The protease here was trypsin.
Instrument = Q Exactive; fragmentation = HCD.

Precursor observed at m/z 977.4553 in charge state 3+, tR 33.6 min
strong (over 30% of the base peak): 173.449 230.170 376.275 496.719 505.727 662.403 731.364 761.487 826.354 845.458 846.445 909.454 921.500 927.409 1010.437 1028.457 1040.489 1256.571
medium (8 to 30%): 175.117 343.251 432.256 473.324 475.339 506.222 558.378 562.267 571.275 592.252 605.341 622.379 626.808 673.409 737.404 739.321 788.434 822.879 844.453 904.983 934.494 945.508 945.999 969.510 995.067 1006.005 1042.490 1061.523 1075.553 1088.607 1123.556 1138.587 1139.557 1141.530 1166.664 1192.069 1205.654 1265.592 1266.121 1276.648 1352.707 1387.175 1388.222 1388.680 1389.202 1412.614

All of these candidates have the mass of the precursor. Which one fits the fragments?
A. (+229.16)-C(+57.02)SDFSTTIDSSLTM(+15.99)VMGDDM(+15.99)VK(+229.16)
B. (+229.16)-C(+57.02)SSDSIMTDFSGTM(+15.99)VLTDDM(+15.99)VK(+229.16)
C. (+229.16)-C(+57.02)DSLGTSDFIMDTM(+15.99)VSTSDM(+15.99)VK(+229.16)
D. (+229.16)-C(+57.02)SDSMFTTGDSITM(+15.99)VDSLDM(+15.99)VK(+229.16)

A = (+229.16)-C(+57.02)SDFSTTIDSSLTM(+15.99)VMGDDM(+15.99)VK(+229.16). Number of matched b and y ions: 14 for A, 5 for B, 5 for C and 5 for D.

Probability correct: 0.99
Peak identities: whole tag 230.170, y1 376.275, y2 475.339, y3-CH4SO 558.378, b3 592.252, y3-NH3 605.341, y3 622.379, y4-CH4SO 673.409, y4 737.404, b4 739.321, y5-CH4SO 788.434, b5 826.354, y6-CH4SO 845.458, y6 909.454, b6 927.409, b7-H2O 1010.437, b7 1028.457, y7 1040.489, y8 1139.557, b8 1141.530, b9 1256.571, b11-H2O 1412.614